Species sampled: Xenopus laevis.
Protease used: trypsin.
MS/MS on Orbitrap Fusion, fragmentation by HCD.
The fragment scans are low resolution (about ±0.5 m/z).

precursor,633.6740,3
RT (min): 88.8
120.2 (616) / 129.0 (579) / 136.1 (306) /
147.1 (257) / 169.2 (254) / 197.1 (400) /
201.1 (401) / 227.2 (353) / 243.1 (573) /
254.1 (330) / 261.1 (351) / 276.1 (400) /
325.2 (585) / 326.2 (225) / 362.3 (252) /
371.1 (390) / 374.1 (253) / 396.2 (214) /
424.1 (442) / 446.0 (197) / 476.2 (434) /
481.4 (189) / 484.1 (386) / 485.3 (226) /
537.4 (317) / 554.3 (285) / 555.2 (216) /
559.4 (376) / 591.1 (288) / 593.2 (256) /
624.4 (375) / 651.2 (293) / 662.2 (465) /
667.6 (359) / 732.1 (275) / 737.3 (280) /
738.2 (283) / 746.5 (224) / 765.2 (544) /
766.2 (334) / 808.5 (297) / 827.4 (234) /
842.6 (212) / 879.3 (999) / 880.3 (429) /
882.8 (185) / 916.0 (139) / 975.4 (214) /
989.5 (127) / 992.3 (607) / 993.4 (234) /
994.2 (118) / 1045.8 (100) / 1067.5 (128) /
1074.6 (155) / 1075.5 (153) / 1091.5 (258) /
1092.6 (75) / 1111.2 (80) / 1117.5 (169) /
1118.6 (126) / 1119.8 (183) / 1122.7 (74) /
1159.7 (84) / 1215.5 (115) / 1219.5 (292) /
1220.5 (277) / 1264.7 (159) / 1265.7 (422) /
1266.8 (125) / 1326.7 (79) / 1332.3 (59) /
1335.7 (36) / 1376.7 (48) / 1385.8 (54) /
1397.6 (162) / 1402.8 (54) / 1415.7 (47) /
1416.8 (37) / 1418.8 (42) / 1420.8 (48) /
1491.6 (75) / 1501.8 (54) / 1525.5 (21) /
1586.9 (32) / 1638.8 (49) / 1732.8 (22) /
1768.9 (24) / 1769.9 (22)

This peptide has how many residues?
The peptide has 20 residues.

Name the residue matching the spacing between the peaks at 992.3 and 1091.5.
The step is 99.2; valine (V) has residue mass 99.1 and matches it.

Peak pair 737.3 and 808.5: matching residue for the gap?
They sit 71.2 apart, and that matches alanine (A) (residue mass 71.0).

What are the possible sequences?
ISLGLPVGAVINCADNTGGK (prob. 99%)

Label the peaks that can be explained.
y9+: 879.3
y10+: 992.3
y1-H2O+: 129.0
y8+: 765.2
y7+: 662.2
y5+: 476.2
y9+ M+1: 880.3
b2+: 201.1
b4+: 371.1
b5+: 484.1
y3+: 261.1
y8+ M+1: 766.2
b9+: 808.5
y14-NH3++ or y14-H2O++: 651.2
y13+: 1219.5
y6+: 591.1
b8+: 737.3
y13+ M+1: 1220.5
y11+: 1091.5
y1+: 147.1
y4+: 362.3
y10+ M+1: 993.4
b12-NH3+: 1117.5
y15-H2O+: 1397.6
b12-NH3+ M+1: 1118.6
y11+ M+1: 1092.6
b17+: 1638.8
y15+: 1415.7
y15+ M+1: 1416.8
y19-NH3+: 1768.9
y19-NH3+ M+1: 1769.9